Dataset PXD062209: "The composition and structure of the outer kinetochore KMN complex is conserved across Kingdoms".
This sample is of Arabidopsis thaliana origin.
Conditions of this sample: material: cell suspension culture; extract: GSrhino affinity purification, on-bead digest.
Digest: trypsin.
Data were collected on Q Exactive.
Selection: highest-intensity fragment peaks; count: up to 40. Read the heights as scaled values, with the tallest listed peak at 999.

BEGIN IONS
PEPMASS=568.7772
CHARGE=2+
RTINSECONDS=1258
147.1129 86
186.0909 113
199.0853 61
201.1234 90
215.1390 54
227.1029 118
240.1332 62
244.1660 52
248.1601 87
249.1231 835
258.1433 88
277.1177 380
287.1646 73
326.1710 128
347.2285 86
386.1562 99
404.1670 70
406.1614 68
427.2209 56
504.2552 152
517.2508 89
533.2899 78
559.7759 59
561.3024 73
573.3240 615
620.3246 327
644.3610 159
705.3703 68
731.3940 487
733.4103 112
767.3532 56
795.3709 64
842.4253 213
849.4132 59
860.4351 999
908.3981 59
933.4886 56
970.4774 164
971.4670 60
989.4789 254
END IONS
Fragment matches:
147.1129  y1 +K
248.1601  y2 +T
347.2285  y3 +V
573.3240  y5 +PE
287.1646  y5(2+)
644.3610  y6 +A
731.3940  y7 +S
860.4351  y8 +E
989.4789  y9 +E
277.1177  b2 +FE
406.1614  b3 +E
842.4253  y8-H2O
971.4670  y9-H2O
249.1231  a2
559.7759  prec-H2O(2+)
201.1234  int VT
227.1029  int PE
326.1710  int PEV
427.2209  int PEVT
Peptide call: FEESAPEVTK [firm]
Mods: none; Matched intensity: 71%; Bond coverage: 8 of 9; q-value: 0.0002